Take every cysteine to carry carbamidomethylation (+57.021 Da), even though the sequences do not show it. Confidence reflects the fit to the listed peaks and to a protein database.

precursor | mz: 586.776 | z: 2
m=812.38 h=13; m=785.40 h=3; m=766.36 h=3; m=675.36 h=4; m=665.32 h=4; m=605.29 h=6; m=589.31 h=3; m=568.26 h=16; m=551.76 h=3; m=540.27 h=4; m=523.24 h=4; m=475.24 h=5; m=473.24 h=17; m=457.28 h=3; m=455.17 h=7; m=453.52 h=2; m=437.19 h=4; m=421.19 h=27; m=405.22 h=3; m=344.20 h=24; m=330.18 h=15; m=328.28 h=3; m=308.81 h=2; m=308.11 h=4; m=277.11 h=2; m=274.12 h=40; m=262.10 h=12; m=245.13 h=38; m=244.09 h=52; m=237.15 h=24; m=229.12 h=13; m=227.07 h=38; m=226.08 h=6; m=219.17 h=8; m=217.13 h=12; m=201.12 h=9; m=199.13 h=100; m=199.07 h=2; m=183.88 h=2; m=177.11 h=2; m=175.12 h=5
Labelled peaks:
y2 262.10
y5 605.29
b2 274.12
b3 421.19
b4 568.26
b5 665.32
b6 812.38
y2-H2O 244.09
a4 540.27
internal PFV 344.20
internal CFF 455.17
internal PFVE 473.24
Rank 1: LCFFPFVEN
Posterior probability: 99%
Modified residues: only the fixed ones
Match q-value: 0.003
Specificity: one end was not made by the enzyme
Order not fixed by the main ion series: L1-C2, E8-N9

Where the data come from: Taxonomy: Homo sapiens. Sample conditions: material: kidney glomeruli (laser-microdissected, FFPE biopsy); clinical group: membranous nephropathy. Peptides were generated by digestion with trypsin. Instrument of acquisition: Q Exactive.